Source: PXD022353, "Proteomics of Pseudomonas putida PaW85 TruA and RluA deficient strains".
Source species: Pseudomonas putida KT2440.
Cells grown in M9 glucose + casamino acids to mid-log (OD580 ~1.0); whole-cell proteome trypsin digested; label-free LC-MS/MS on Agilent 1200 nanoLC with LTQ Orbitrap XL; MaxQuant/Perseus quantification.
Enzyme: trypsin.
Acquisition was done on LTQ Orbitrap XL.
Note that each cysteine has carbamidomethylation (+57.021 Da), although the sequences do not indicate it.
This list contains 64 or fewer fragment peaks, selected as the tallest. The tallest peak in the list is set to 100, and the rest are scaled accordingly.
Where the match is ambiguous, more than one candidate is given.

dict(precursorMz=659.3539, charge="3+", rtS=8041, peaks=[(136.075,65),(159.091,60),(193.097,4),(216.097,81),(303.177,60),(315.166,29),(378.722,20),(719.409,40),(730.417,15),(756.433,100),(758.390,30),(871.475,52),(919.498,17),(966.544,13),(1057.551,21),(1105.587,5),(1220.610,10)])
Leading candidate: MRQTVAAIWYPIKDQR 0.90
Calculated monoisotopic mass: 1975.0462 Da
Intensity explained: 73%
Source protein: Ribosomal RNA large subunit methyltransferase J (rlmJ, Q88D82)
Residues: 186-201
Species: Pseudomonas putida
Observed mass: 1975.040 Da
Explained peaks: 136.08 -> imm(Y); 159.09 -> imm(W); 303.18 -> y2; 378.72 -> y6^2; 730.42 -> y12^2; 756.43 -> y6; 758.39 -> b7; 871.48 -> b8; 919.50 -> y7; 1057.55 -> b9; 1105.59 -> y8; 1220.61 -> b10